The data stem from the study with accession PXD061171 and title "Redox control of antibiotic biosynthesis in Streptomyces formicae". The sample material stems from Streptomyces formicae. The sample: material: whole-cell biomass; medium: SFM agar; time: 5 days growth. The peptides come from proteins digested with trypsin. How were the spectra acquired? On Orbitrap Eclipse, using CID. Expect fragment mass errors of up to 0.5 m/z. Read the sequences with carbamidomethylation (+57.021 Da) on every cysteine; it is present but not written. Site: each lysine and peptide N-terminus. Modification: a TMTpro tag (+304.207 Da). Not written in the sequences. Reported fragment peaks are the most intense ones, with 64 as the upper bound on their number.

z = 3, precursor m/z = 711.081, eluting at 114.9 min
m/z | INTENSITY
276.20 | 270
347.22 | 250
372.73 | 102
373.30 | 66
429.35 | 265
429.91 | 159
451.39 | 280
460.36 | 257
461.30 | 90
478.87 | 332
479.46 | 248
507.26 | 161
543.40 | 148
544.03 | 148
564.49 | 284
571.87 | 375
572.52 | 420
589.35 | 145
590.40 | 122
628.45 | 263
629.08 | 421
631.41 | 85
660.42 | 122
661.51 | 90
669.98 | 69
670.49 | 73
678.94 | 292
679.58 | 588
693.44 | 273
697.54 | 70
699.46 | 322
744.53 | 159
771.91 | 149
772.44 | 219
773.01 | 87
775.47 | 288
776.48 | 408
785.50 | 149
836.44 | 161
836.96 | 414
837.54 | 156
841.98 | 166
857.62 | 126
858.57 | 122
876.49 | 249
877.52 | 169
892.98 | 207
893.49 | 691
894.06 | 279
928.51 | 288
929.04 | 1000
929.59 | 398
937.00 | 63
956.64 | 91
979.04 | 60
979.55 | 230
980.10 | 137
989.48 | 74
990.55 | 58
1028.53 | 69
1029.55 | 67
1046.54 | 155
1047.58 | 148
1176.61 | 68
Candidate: AIAALLVEGLTDAEIATR
Match probability: 0.99
Modifications: only the fixed ones
Chemical formula: C88[13C]7H164N22[15N]2O30
Calculated mass: 2130.2221 Da
Protein match: Regulatory protein (KY5_4239c, A0A291QCN5)
Residues: 267-284
Organism: Streptomyces formicae
Measured neutral mass: 2130.221 Da
Fragment ions: y2 276.20; y3 347.22; y4 460.36; y4 isotope 461.30; b7^2 478.87; b8^2 or b3-17 543.40; b9^2 571.87; y5 589.35; b10^2 628.45; b4 631.41; y6 660.42; b11-18^2 669.98; b11^2 678.94; b5 744.53; b13^2 771.91; y7 775.47; b14^2 836.96; b6 857.62; y8 876.49; y8 isotope 877.52; b15^2 893.49; b16^2 929.04; b7 956.64; b17^2 979.04; y9 989.48; y9 isotope 990.55; y10-18 1028.53; y10 1046.54